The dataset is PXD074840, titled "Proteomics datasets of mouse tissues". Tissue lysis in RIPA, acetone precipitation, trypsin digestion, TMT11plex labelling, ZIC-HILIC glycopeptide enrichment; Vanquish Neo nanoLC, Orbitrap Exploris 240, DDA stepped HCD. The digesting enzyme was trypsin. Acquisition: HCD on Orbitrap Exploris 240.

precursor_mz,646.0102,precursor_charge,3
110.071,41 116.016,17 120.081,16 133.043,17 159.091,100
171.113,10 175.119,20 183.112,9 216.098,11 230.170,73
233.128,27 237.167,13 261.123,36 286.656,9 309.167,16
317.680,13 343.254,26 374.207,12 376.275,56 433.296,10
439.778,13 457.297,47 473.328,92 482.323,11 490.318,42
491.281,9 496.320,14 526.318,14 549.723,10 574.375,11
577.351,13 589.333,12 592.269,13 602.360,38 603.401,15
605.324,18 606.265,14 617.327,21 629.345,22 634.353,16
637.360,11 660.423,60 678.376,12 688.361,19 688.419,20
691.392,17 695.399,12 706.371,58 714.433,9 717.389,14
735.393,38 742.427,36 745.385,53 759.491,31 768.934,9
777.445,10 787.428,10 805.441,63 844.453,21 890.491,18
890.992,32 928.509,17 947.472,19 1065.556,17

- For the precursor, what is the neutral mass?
  It is 1935.009 Da, since (m/z − 1.00728) × 3 gives that value.

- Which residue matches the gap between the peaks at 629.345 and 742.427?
  The residue mass of leucine or isoleucine (L/I) is 113.084, which matches the gap of 113.082.

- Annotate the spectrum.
  y1 +K[+229.1629]: 376.275
y2 +G: 433.296
y4 +GS: 577.351
y5 +N: 691.392
b5: 629.345
b6 +L: 742.427
b7 +W: 928.509
a6: 714.433
imm(W): 159.091
whole tag: 230.170

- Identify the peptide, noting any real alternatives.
    [+229.1629]-SSGPALWWMNGSGK[+229.1629] | 98%
Likely co-fragmented peptide: [+229.1629]-NFNTVPYIVGINK[+229.1629] (3+, m/z 646.38): y2 490.318, b2 491.281, y3 603.401, b3 605.324, y4 660.423, b4 706.371, y5 759.491, b5 805.441, b7 1065.556